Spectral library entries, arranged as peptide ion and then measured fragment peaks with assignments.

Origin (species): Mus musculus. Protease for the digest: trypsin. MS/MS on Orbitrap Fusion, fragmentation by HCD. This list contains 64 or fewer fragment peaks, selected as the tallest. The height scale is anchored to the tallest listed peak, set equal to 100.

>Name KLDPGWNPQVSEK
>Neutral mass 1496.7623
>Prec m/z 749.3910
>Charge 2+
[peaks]
129.102, 94.9 "y1-H2O"; 130.086, 13.8 "y1-NH3"; 136.076, 15.7; 147.112, 29.9 "y1"; 155.081, 8.6 "int PG"; 159.091, 9.5 "immonium W";
173.092, 13.4; 173.455, 8.1; 175.119, 23.6; 197.164, 13.6; 199.107, 20.6; 224.176, 13.7 "b2-H2O";
226.119, 27.4 "int PQ"; 242.188, 11.2 "b2"; 256.131, 8.6; 258.146, 13.8 "y2-H2O"; 276.158, 9.1 "y2"; 284.124, 28.9;
325.188, 16.7 "int PQV"; 329.218, 9.6 "a3"; 339.204, 22.6 "b3-H2O"; 340.186, 18.1 "b3-NH3"; 341.167, 13.4; 355.162, 14.8;
357.215, 73.7 "b3"; 363.189, 41.5 "y3"; 439.226, 8.8; 455.207, 38.9 "int PGWN"; 456.200, 15.3; 462.256, 23.3 "y4";
484.207, 11.5; 508.282, 12.6; 541.278, 8.3; 570.240, 11.0; 571.279, 11.5 "y10++"; 628.347, 8.0;
663.309, 11.2; 663.842, 8.3; 664.326, 8.5; 669.353, 10.4 "y6-H2O"; 672.351, 16.5; 680.322, 13.1 "int PGWNPQ";
681.335, 8.2; 684.304, 12.1; 685.347, 8.3 "y12++"; 687.368, 100.0 "y6"; 697.363, 13.2 "b6"; 699.387, 13.1;
740.880, 14.4 "parent-NH3++"; 779.383, 17.6; 794.389, 13.0 "b7-NH3"; 798.458, 8.9; 801.413, 31.5 "y7"; 811.414, 27.3 "b7";
812.406, 11.9; 927.493, 9.4; 987.494, 9.8 "y8"; 998.516, 11.5; 1036.518, 9.7 "b9"; 1044.515, 17.9 "y9";
1124.545, 9.7 "y10-NH3"; 1141.567, 80.0 "y10"; 1198.621, 9.1; 1256.596, 13.4 "y11"
END
Match confidence: 99%